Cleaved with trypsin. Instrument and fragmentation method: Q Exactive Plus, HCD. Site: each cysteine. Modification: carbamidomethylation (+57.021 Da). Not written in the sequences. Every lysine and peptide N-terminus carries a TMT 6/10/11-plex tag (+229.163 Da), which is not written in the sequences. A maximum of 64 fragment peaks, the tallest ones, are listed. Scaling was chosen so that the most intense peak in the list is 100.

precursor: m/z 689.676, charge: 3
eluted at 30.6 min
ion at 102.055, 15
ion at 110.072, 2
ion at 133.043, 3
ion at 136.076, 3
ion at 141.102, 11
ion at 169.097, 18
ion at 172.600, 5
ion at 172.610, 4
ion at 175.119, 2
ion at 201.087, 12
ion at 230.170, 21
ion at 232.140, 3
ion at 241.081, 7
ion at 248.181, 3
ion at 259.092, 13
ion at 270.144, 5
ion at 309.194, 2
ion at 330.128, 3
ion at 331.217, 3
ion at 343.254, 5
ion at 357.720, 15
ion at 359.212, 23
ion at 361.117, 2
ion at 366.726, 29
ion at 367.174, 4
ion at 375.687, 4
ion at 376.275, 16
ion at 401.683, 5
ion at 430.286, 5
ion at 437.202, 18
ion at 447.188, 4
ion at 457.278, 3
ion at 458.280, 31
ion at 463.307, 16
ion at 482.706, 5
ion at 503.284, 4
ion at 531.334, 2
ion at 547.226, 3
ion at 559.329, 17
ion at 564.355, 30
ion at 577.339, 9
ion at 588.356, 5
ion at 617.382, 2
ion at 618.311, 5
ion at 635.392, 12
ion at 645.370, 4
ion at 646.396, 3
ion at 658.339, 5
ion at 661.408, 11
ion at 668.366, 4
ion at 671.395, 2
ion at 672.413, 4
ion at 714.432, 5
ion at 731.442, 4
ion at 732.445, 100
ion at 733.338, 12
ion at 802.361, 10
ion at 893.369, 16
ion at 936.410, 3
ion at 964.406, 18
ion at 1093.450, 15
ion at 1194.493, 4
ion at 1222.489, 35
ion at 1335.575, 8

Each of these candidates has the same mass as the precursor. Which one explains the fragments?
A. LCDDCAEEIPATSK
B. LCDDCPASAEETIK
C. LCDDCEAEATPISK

Option A. Matches among the b and y ions: 15 for A, 6 for B and 9 for C.

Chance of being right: 0.99
Fragment ions: 732.445 y5+, 1222.489 b8+, 564.355 y3+, 366.726 y5++, 230.170 intact tag, 169.097 PA internal, 964.406 b6+, 893.369 b5+, 463.307 y2+, 376.275 y1+, 357.720 y5-H2O++, 102.055 immonium E, 1093.450 b7+, 259.092 EE internal, 201.087 AE internal, 635.392 y4+, 733.338 b4+, 141.102 PA-CO internal, 1335.575 b9+, 241.081 EE-H2O internal, 714.432 y5-H2O+, 618.311 b3+, 343.254 b1+, 270.144 PAT internal, 503.284 b2+, 1194.493 a8+, 330.128 AEE internal, 133.043 immonium C(cam), 936.410 a6+, 617.382 y4-H2O+, 361.117 CAE internal, 309.194 y4-H2O++